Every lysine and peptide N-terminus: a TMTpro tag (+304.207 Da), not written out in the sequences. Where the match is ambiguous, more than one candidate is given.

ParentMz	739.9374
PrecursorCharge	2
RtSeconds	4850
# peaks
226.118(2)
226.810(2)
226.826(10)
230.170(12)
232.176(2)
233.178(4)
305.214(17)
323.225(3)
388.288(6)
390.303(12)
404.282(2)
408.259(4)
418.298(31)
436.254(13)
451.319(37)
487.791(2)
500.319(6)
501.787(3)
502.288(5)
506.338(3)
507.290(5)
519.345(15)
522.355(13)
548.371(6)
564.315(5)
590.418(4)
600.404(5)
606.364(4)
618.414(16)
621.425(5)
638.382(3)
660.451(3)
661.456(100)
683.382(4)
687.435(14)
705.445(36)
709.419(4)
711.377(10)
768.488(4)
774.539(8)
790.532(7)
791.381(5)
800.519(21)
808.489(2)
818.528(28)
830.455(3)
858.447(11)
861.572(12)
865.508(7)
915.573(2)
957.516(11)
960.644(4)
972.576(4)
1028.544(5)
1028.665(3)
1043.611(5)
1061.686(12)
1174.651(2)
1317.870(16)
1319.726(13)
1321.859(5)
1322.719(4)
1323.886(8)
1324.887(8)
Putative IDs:
- MAGFFVAK (99%)
Mods: only the fixed ones; Share of listed intensity explained: 25%; Cleavages seen: 7 of 7; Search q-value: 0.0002; Taxon: Bdellovibrio bacteriovorus; Observed mass: 1477.860 Da
Assigned peaks:
  451.319 y1
  305.214 whole tag
  522.355 y2
  436.254 b1
  858.447 b5
  957.516 b6
  711.377 b4
  1043.611 y7
  1028.544 b7
  507.290 b2
  564.315 b3
  621.425 y3
  768.488 y4
  683.382 a4
  972.576 y6
  408.259 a1
  830.455 a5
  915.573 y5
Probable second peptide in the scan: ITVSIPLK [z=2] - b2 519.345, b3 618.414, y3 661.456, b4 705.445, y4 774.539, b5 818.528, y5 861.572, y6 960.644, b7 1028.665, y7 1061.686

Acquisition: Sample source (organism): Bdellovibrio bacteriovorus HD100. Experimental condition: strain: HD100 and K-12 MG1655; material: cell pellet; genotype: wild type; medium: Ca/HEPES buffer. Proteins were subjected to digestion with trypsin. For these measurements the instrument was Orbitrap Fusion Lumos.